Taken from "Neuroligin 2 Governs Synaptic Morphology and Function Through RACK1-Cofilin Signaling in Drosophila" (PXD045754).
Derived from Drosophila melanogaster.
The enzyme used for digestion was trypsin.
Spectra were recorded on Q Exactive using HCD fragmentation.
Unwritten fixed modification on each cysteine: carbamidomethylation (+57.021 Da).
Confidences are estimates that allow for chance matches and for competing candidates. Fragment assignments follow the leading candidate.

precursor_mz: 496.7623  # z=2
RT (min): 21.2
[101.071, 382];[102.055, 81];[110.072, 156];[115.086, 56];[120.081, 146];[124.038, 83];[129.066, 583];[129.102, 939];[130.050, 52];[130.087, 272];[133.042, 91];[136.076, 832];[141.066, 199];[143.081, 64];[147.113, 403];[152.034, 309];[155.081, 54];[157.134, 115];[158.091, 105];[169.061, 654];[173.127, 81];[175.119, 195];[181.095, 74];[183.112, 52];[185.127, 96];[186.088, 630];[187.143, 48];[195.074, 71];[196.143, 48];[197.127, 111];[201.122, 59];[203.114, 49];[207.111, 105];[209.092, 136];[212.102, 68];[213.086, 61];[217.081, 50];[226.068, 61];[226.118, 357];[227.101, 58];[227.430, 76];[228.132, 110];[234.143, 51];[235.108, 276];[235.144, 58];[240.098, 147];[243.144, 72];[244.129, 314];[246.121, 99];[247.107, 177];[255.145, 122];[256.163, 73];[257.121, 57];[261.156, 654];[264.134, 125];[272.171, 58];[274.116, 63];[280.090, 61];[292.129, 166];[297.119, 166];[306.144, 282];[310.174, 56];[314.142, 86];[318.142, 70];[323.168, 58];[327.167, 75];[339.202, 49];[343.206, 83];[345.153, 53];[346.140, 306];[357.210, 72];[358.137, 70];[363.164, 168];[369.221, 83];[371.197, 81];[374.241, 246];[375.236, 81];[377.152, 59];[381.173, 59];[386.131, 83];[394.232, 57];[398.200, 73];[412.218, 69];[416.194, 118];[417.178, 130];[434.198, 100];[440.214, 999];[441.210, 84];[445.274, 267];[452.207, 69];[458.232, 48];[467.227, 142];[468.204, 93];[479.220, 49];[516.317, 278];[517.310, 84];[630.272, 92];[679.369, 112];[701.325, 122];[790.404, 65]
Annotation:
147.113 y1
261.156 y2
374.241 y3
445.274 y4
516.317 y5
679.369 y6
186.088 b2
314.142 b3
129.102 y1-H2O
130.087 y1-NH3
243.144 y2-H2O
244.129 y2-NH3
357.210 y3-NH3
790.404 y7-NH3
169.061 b2-NH3
297.119 b3-NH3
158.091 a2
306.144 internal YAA
363.164 internal QYA
101.071 immonium Q
136.076 immonium Y
Suggested sequence: GQQYAALNK
Est. probability: 99%
PTMs: none | Theoretical neutral mass: 991.5087 Da | Error: +1.4 ppm | Share of listed intensity explained: 44% | Backbone bonds with an ion: 7 of 8 | Order taken from the database: G1-Q2